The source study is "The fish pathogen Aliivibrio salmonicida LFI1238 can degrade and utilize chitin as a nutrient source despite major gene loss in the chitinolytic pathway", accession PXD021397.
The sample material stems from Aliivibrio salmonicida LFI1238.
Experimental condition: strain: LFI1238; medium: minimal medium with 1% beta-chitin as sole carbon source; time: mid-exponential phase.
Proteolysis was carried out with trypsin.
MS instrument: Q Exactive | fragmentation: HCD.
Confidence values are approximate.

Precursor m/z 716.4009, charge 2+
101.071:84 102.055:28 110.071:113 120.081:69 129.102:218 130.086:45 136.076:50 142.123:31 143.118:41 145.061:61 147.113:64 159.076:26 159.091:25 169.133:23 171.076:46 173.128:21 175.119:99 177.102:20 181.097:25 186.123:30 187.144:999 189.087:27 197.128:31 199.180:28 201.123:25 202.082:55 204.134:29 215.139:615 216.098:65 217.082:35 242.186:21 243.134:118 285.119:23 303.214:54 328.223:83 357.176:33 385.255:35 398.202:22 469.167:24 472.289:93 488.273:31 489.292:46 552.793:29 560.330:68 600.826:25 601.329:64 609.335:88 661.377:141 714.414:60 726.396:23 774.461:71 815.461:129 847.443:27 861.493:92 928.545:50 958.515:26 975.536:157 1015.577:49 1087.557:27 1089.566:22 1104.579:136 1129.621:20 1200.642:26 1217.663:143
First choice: TILENSLTAWRK
Match confidence: very high
Not ruled out: none
PTMs: none | Monoisotopic mass: 1430.7882 Da | Share of listed intensity explained: 69% | Backbone bonds with an ion: 10 of 11 | Order taken from the database: T1-I2
Matched peaks:
m/z 102.055: immonium E
m/z 129.102: y1-18
m/z 130.086: y1-17
m/z 147.113: y1
m/z 159.091: immonium W
m/z 173.128: int SL-28
m/z 187.144: a2
m/z 197.128: b2-18
m/z 201.123: int SL
m/z 202.082: int NS
m/z 215.139: b2
m/z 243.134: int LE
m/z 303.214: y2
m/z 328.223: b3
m/z 357.176: int LEN
m/z 488.273: y8(2+)
m/z 489.292: y3
m/z 552.793: y9(2+)
m/z 560.330: y4
m/z 600.826: y10-17(2+)
m/z 609.335: y10(2+)
m/z 661.377: y5
m/z 774.461: y6
m/z 861.493: y7
m/z 958.515: y8-17
m/z 975.536: y8
m/z 1087.557: y9-17
m/z 1104.579: y9
m/z 1200.642: y10-17
m/z 1217.663: y10